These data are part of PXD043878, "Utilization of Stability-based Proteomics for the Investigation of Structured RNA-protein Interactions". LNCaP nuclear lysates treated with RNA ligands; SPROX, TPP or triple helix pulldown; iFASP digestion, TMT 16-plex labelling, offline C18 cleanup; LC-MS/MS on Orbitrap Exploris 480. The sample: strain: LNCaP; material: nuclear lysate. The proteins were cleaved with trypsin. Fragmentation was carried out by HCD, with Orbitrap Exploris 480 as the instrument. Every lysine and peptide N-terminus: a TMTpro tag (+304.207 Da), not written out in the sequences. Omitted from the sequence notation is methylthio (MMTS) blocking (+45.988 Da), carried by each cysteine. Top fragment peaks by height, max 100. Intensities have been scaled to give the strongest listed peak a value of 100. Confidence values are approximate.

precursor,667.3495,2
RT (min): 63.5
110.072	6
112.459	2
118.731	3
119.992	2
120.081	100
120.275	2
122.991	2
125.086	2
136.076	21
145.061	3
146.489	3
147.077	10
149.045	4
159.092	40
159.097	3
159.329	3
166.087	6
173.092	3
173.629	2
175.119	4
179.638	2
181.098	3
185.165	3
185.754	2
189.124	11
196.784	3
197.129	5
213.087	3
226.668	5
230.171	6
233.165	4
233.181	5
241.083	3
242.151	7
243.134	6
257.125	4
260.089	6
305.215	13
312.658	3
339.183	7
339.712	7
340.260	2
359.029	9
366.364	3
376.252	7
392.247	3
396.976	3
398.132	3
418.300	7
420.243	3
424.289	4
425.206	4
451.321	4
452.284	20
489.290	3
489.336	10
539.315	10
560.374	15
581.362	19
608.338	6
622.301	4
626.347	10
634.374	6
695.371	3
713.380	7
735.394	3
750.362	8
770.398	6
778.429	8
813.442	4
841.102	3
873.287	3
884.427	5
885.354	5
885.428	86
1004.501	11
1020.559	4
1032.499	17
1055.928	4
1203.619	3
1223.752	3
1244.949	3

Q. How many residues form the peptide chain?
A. Residues: 10.

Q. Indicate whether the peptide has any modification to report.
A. None.

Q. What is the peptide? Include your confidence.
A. FSSSGDFLVA (prob. 0.99)

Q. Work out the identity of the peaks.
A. imm(F) at 120.08 | internal-SG at 145.06 | y2 at 189.12 | internal-SGD at 260.09 | intact tag at 305.22 | a1 at 424.29 | b1 at 452.28 | b2 at 539.32 | b3-H2O at 608.34 | b3 at 626.35 | b4-H2O at 695.37 | b4 at 713.38 | b5 at 770.40 | b6 at 885.43 | a7 at 1004.50 | b7 at 1032.50

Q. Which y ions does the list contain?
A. y2.